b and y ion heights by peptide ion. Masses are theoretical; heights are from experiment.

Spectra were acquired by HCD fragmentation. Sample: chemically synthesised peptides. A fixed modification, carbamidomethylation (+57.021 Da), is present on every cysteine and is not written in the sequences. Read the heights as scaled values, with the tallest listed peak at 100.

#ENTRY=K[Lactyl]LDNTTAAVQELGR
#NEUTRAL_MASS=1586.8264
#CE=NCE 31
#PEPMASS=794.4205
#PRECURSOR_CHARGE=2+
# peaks
175.119 | 42 y1
232.140 | 54 y2
314.207 | 100 b2
345.224 | 48 y3
429.234 | 90 b3
474.267 | 34 y4
543.277 | 18 b4
602.326 | 64 y5
644.325 | 8 b5
701.394 | 62 y6
745.373 | 2 b6
772.431 | 80 y7
816.410 | 2 b7
843.468 | 64 y8
887.447 | 4 b8
944.516 | 86 y9
1045.564 | 26 y10
1114.574 | 1 b10
1159.607 | 26 y11
1274.634 | 60 y12
1387.718 | 5 y13

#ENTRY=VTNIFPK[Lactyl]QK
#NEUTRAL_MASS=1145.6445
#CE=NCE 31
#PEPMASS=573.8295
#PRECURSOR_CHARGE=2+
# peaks
147.113 | 4 y1
201.123 | 23 b2
275.171 | 10 y2
286.674 | 1 y4++
315.166 | 27 b3
360.208 | 1 y5++
416.750 | 1 y6++
428.250 | 7 b4
473.771 | 1 y7++
475.287 | 9 y3
524.295 | 1 y8++
572.340 | 100 y4
575.319 | 1 b5
672.372 | 1 b6
719.409 | 76 y5
832.493 | 15 y6
946.536 | 28 y7
1047.583 | 6 y8

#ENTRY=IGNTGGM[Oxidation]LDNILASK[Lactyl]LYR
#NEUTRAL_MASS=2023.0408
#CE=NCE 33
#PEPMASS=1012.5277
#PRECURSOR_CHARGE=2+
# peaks
171.113 | 12 b2
175.119 | 43 y1
285.156 | 14 b3
338.182 | 28 y2
386.203 | 5 b4
451.266 | 20 y3
500.246 | 4 b6
651.382 | 18 y4
738.414 | 53 y5
809.452 | 79 y6
922.536 | 100 y7
1035.620 | 38 y8
1149.663 | 77 y9
1264.690 | 63 y10
1377.774 | 49 y11
1524.809 | 5 y12
1581.830 | 7 y13
1638.852 | 6 y14

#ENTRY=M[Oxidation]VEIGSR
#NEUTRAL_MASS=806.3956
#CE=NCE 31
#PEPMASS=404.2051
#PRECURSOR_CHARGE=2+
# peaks
175.119 | 16 y1
247.111 | 25 b2
262.151 | 5 y2
319.172 | 47 y3
376.154 | 24 b3
432.257 | 52 y4
489.238 | 1 b4
561.299 | 100 y5
660.367 | 17 y6

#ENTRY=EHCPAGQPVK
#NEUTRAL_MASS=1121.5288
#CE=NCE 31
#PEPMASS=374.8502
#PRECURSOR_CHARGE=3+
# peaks
147.113 | 69 y1
172.121 | 26 y3++
246.181 | 18 y2
262.600 | 10 b4++
264.661 | 1 y5++
267.109 | 26 b2
298.118 | 13 b5++
300.179 | 1 y6++
326.629 | 3 b6++
343.234 | 100 y3
348.706 | 2 y7++
390.658 | 2 b7++
427.139 | 68 b3
439.185 | 3 b8++
497.250 | 7 y9++
524.192 | 11 b4
528.314 | 78 y5
595.229 | 18 b5
599.351 | 5 y6
652.251 | 10 b6
780.309 | 2 b7

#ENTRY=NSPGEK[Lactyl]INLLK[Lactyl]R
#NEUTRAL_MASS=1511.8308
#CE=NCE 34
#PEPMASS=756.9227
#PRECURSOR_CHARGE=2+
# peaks
175.119 | 14 y1
202.082 | 6 b2
299.135 | 1 b3
343.161 | 1 b6++
375.235 | 11 y2
485.199 | 1 b5
488.319 | 13 y3
514.827 | 1 y7++
579.348 | 1 y8++
601.403 | 10 y4
607.859 | 1 y9++
656.385 | 100 y10++
685.315 | 1 b6
699.901 | 4 y11++
715.446 | 43 y5
828.530 | 38 y6
1028.646 | 27 y7
1157.689 | 12 y8
1214.710 | 32 y9
1311.763 | 32 y10

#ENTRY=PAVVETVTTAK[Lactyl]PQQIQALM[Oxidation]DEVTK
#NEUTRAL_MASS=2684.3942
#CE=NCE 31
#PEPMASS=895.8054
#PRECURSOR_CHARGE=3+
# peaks
147.113 | 100 y1
169.097 | 32 b2
248.160 | 29 y2
268.166 | 56 b3
347.229 | 72 y3
367.234 | 8 b4
369.671 | 6 y6++
476.271 | 63 y4
496.277 | 33 b5
585.324 | 26 b11++
597.324 | 80 b6
646.332 | 24 y11++
696.393 | 32 b7
738.334 | 32 y6
758.887 | 65 y13++
797.440 | 25 b8
818.451 | 7 b15++
851.418 | 69 y7
858.945 | 12 y14++
882.481 | 5 b16++
894.464 | 11 y15++
922.455 | 54 y8
944.988 | 9 y16++
1050.514 | 79 y9
1163.598 | 47 y10
1169.641 | 30 b11
1219.628 | 19 b22++
1291.656 | 22 y11
1516.768 | 15 y13
1522.811 | 6 b14
1635.895 | 15 b15